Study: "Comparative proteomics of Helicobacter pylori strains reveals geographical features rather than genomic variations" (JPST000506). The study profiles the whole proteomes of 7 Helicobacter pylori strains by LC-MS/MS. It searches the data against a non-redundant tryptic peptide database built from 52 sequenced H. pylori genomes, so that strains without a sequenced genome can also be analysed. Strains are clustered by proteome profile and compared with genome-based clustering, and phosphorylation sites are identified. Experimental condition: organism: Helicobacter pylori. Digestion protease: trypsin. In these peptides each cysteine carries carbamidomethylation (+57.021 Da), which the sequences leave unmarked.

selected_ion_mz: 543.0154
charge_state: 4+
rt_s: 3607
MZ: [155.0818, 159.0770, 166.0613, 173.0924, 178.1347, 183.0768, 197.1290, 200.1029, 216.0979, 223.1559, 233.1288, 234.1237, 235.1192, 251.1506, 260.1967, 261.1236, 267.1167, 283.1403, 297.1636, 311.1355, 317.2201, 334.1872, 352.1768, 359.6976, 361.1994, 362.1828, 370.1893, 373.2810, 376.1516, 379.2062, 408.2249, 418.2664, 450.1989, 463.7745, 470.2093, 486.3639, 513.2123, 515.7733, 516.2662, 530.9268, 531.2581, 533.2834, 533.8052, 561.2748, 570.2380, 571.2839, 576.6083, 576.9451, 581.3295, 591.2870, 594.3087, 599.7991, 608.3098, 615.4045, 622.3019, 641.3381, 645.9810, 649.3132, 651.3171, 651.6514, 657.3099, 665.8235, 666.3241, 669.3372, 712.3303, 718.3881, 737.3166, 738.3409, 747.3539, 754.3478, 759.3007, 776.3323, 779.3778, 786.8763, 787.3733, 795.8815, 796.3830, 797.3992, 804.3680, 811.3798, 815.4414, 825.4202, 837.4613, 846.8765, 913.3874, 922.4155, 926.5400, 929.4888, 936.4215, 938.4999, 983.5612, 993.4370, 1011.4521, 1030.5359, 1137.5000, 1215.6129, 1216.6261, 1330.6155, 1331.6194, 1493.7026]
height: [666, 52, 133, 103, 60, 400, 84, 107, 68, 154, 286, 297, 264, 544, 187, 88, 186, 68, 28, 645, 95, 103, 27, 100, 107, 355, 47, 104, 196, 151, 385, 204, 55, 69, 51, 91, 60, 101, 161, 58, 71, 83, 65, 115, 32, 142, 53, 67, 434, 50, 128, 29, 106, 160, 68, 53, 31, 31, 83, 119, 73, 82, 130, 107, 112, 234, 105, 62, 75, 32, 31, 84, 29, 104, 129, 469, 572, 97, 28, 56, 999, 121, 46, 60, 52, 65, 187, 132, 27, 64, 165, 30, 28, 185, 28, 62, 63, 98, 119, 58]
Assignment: EAQLHPYDGQTNPHYTGLK (99%)
Molecular formula: C96H141N27O31
Monoisotopic mass: 2168.0287 Da
Precursor mass error: +1.8 ppm
Intensity explained: 63%
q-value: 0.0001
Protein's organism: Helicobacter pylori
Observed mass: 2168.032 Da
Labelled peaks: int(TG) 159.08; a2 173.09; b2-H2O 183.08; int(AQ) 200.10; int(TN) 216.10; int(LH-CO) 223.16; int(PY-CO) 233.13; int(HP) 235.12; int(LH) 251.15; y2 260.20; int(PY) 261.12; b3-H2O 311.14; y3 317.22; y6 2+ 359.70; int(PYD) 376.15; int(QLH) 379.21; y7 2+ 408.22; y4 418.27; int(HPYD) 513.21; y9 2+ 515.77; y14 3+ 530.93; y14 3+ 13C 531.26; b5-H2O 561.27; y10-NH3 2+ 571.28; y15 3+ 576.61; y15 3+ 13C 576.95; y5 581.33; y11-NH3 2+ 599.80; y11 2+ 608.31; y12-NH3 2+ 657.31; y12 2+ 665.82; y12 2+ 13C 666.32; int(PHYTGL) 669.34; y6 718.39; y13 2+ 747.35; y14-H2O 2+ 786.88; y14-NH3 2+ 787.37; y14 2+ 795.88; y14 2+ 13C 796.38; y7 815.44; y8 929.49; b8-H2O 936.42; b9-H2O 993.44; b9 1011.45; y9 1030.54; y11 1215.61; y11 13C 1216.63; y13 1493.70